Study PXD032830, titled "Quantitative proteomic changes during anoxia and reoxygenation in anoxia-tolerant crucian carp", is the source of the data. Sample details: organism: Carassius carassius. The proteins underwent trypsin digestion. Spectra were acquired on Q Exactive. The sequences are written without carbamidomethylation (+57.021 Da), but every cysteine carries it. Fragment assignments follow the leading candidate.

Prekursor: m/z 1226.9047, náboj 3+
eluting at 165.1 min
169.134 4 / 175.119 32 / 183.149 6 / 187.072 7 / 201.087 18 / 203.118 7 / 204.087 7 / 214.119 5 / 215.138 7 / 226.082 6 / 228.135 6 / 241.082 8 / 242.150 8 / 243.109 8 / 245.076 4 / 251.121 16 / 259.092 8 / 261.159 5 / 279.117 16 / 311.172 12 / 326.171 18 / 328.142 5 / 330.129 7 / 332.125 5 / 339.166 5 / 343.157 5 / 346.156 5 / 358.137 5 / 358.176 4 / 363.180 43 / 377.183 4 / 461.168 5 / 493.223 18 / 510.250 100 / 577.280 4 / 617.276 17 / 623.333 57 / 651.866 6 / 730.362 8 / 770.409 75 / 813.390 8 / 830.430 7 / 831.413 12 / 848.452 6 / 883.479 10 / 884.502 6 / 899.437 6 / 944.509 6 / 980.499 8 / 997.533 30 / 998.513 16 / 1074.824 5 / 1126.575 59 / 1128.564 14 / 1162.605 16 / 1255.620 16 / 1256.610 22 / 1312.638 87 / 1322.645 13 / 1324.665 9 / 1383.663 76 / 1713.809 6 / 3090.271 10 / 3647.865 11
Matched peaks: 175.119 y1, 363.180 y3, 510.250 y4, 623.333 y5, 770.409 y6, 883.479 y7, 997.533 y8, 1126.575 y9, 1255.620 y10, 1312.638 y11, 1383.663 y12, 279.117 b2, 346.156 y3-NH3, 493.223 y4-NH3, 980.499 y8-NH3, 617.276 b6-NH3, 730.362 b7-NH3, 830.430 b8-H2O, 831.413 b8-NH3, 251.121 a2, 187.072 internal GE, 201.087 internal AE, 214.119 internal NV, 215.138 internal LT, 228.135 internal LN, 241.082 internal EE-H2O, 242.150 internal GAL, 243.109 internal NGA, 259.092 internal EE, 261.159 internal LF, 330.129 internal AEE, 332.125 internal EMA, 358.137 internal DGAN, 461.168 internal EMAE
Call: FMLNGALTIGTMDGANVEMAEEAGEENLFIFGMR
Match confidence: 0.80
Competing matches: FMLNGALTIGTMDGANVEMAEEAGEENIFIFGMR [0.10]